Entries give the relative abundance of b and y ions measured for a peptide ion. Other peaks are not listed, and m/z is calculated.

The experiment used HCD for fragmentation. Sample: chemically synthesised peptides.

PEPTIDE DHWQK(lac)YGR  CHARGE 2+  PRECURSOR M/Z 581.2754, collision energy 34
```
175.119[25] y1,
232.140[8] y2,
253.093[100] b2,
284.119[2] b4 2+,
395.204[10] y3,
439.172[13] b3,
595.320[13] y4,
723.378[27] y5,
767.347[2] b5,
909.458[27] y6,
930.410[3] b6
```

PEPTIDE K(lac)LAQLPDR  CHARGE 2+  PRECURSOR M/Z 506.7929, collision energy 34
```
175.119[44] y1,
290.146[4] y2,
314.207[12] b2,
385.245[14] b3,
387.199[19] y3,
500.283[12] y4,
513.303[2] b4,
628.341[19] y5,
699.378[100] y6,
812.462[25] y7
```

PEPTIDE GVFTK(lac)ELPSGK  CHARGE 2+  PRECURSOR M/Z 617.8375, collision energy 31
```
147.113[7] y1,
157.097[27] b2,
204.134[14] y2,
291.166[13] y3,
304.166[11] b3,
388.219[100] y4,
405.213[6] b4,
415.735[11] y7 2+,
466.258[19] y8 2+,
501.303[19] y5,
539.793[17] y9 2+,
605.329[1] b5,
630.346[36] y6,
734.372[2] b6,
830.462[35] y7,
847.456[2] b7,
931.509[32] y8,
944.509[1] b8,
1078.578[20] y9
```

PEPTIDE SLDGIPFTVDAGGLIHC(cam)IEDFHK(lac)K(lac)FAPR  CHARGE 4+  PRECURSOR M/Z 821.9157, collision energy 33
```
175.119[31] y1,
201.123[99] b2,
272.172[24] y2,
316.150[51] b3,
343.209[27] y3,
373.172[100] b4,
486.256[24] b5,
490.277[28] y4,
514.288[13] y7 2+,
587.822[51] y8 2+,
645.336[14] y9 2+,
690.393[50] y5,
766.399[11] y11 2+,
890.509[48] y6,
930.493[9] b9,
981.485[61] b25 3+,
990.504[27] y25 3+,
1027.568[29] y7,
1056.538[16] y16 2+,
1066.541[19] y27 3+,
1085.049[26] y17 2+,
1174.637[46] y8,
1198.073[11] b22 2+,
1289.664[20] y9,
1298.131[15] b23 2+,
1418.706[36] y10,
1531.790[25] y11
```